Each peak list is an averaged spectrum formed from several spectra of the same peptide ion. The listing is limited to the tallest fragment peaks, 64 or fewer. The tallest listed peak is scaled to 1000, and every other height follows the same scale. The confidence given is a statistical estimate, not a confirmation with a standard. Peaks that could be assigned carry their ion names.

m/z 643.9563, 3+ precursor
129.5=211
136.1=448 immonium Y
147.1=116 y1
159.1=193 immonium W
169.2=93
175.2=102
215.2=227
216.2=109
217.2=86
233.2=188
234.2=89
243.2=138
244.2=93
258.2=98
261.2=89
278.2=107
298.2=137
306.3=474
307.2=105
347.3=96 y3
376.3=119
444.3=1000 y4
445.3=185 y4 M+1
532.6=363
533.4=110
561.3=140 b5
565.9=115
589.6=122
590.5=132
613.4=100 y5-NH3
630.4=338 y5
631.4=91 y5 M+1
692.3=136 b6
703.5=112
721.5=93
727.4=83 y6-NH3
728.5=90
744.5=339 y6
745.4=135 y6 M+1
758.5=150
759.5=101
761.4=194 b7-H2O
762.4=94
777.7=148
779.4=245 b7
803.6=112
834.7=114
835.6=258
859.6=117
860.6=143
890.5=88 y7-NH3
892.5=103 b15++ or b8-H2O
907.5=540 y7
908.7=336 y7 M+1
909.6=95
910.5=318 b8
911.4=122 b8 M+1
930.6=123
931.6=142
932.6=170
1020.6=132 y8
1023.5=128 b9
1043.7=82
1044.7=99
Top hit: DKGEMMSMIYNWPAEK
Confidence: very high, 99%
Mods: none
Elemental formula: C84H128N20O26S3
Bond coverage: 10 of 15

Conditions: organism=Zea mays. The spectra were recorded with HCD fragmentation. The fragment scans are low resolution (about ±0.5 m/z).